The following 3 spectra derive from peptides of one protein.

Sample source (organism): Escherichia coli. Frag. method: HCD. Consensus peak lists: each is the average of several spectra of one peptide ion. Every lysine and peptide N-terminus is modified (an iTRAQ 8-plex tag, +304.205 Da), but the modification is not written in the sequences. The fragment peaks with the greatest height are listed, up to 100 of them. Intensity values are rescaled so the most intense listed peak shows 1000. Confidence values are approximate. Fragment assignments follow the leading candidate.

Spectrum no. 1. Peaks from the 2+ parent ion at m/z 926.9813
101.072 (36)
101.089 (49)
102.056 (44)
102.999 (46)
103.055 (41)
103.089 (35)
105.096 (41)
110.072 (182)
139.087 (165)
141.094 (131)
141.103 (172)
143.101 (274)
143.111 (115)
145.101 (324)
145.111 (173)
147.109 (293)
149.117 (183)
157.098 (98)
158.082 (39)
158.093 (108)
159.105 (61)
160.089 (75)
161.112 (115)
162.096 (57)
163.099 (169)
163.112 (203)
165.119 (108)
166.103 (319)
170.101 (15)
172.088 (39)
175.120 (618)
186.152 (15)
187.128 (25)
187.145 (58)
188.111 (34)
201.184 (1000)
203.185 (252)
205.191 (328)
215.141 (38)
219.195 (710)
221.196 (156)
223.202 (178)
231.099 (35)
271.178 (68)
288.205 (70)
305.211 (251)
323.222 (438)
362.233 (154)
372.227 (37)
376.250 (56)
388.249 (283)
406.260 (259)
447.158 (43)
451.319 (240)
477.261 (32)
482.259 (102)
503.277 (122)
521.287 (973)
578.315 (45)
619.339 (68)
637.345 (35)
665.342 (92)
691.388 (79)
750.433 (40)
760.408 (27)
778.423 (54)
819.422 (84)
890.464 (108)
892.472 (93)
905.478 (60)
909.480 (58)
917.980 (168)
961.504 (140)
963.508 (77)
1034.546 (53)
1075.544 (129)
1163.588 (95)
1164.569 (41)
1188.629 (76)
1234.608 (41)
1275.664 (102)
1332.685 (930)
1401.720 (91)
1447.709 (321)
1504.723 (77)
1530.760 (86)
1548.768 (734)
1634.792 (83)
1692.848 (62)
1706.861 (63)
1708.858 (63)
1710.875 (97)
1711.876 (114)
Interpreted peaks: 102.056: imm(E); 158.093: y1-NH3; 175.120: y1; 271.178: y2-NH3; 288.205: y2; 305.211: tag ion; 372.227: y3-NH3; 406.260: b1; 503.277: b2-H2O; 521.287: b2; 578.315: b3; 619.339: y5; 637.345: a4; 665.342: b4; 750.433: a5; 760.408: b5-H2O; 778.423: b5; 819.422: y7; 890.464: y8; 892.472: b6; 917.980: precursor-H2O^2+; 961.504: y9; 963.508: b7; 1034.546: b8; 1075.544: y10; 1163.588: b9; 1188.629: y11; 1275.664: y12; 1332.685: y13; 1447.709: y14
Sequence: TN[+0.9840]GSLNAAEATETLR
Confidence in the match: very strong
Runners-up: -

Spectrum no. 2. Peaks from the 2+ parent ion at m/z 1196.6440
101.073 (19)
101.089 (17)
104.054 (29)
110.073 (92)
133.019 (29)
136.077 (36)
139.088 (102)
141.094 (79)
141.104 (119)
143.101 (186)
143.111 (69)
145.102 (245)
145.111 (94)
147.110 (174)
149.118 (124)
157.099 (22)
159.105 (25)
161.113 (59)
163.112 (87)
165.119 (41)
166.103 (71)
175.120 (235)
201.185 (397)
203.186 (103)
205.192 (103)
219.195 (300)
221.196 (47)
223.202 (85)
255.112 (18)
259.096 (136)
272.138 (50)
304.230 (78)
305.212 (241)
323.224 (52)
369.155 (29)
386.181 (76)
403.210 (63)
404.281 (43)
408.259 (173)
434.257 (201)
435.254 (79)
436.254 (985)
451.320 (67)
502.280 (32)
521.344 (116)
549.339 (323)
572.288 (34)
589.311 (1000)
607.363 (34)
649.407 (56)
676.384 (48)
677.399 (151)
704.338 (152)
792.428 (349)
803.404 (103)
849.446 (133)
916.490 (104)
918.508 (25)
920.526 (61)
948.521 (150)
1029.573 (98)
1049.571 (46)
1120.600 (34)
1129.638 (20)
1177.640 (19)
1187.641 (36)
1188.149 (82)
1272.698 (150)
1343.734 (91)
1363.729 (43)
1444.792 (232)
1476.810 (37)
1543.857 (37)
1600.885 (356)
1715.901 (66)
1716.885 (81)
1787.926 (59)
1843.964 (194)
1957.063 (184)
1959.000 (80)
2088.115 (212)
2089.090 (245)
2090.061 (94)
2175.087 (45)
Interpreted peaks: 104.054: imm(M); 157.099: GV internal; 175.120: y1; 272.138: y2-NH3; 305.212: tag ion; 386.181: y3-NH3; 403.210: y3; 408.259: a1; 436.254: b1; 502.280: y4; 521.344: a2; 549.339: b2; 572.288: y5-NH3; 589.311: y5; 649.407: a4; 677.399: b4; 704.338: y6; 792.428: b5; 803.404: y7; 849.446: b6; 916.490: y8; 920.526: a7; 948.521: b7; 1029.573: y9; 1049.571: b8; 1120.600: b9; 1177.640: b10; 1187.641: precursor-H2O^2+; 1188.149: precursor-NH3^2+; 1272.698: y12; 1343.734: y13; 1363.729: b12; 1444.792: y14; 1476.810: b13; 1543.857: y15; 1600.885: y16; 1715.901: y17; 1716.885: y17 M+1; 1843.964: y19; 1957.063: y20
Sequence: MLGADGVTAGSVLLVDSVNNR
Confidence in the match: very strong
Runners-up: -

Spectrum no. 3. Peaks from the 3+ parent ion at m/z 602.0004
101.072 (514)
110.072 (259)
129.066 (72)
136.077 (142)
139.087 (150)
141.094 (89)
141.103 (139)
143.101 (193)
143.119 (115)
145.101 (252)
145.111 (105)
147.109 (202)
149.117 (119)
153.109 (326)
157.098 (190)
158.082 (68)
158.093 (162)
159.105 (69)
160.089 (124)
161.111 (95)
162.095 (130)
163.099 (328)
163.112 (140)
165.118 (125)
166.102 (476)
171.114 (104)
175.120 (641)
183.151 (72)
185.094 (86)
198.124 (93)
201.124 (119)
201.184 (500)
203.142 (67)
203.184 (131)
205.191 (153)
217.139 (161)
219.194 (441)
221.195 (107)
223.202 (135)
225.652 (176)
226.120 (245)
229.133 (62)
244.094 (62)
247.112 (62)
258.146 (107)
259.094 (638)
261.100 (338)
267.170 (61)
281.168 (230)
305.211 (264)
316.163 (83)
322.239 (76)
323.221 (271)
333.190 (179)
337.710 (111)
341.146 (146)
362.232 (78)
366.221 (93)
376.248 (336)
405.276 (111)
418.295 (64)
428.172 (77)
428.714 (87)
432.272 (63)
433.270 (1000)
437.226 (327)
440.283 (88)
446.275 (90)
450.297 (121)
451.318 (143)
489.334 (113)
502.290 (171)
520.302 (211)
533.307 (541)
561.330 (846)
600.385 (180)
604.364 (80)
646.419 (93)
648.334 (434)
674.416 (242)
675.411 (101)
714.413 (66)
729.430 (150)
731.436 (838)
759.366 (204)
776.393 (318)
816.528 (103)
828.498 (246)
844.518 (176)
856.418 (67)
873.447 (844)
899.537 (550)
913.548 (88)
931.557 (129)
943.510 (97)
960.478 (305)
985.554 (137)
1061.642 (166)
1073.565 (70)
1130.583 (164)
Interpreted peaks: 101.072: imm(Q); 158.093: y1-NH3; 175.120: y1; 258.146: GLS internal; 305.211: tag ion; 316.163: y3-NH3; 333.190: y3; 341.146: PQD internal; 405.276: a1; 428.172: SPQD internal; 428.714: y8-NH3^2+; 433.270: b1; 437.226: y8^2+; 446.275: y4; 533.307: y5; 561.330: b2; 646.419: a3; 648.334: y6; 674.416: b3; 675.411: b3 M+1; 714.413: b4-NH3; 731.436: b4; 759.366: y7-NH3; 776.393: y7; 816.528: a5; 844.518: b5; 856.418: y8-NH3; 873.447: y8; 913.548: b6-H2O; 931.557: b6; 960.478: y9; 1073.565: y10; 1130.583: y11
Sequence: QQLGLSPQDSLGTR
Confidence in the match: very strong
Runners-up: -

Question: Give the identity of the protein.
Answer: Penicillin-binding protein activator LpoB (lpoB, P0AB38).

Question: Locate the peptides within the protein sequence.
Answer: MLGADGVTAGSVLLVDSVNNR (91-111), TNGSLNAAEATETLR (112-126), QQLGLSPQDSLGTR (148-161).

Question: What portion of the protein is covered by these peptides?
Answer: 50/213 residues (23%).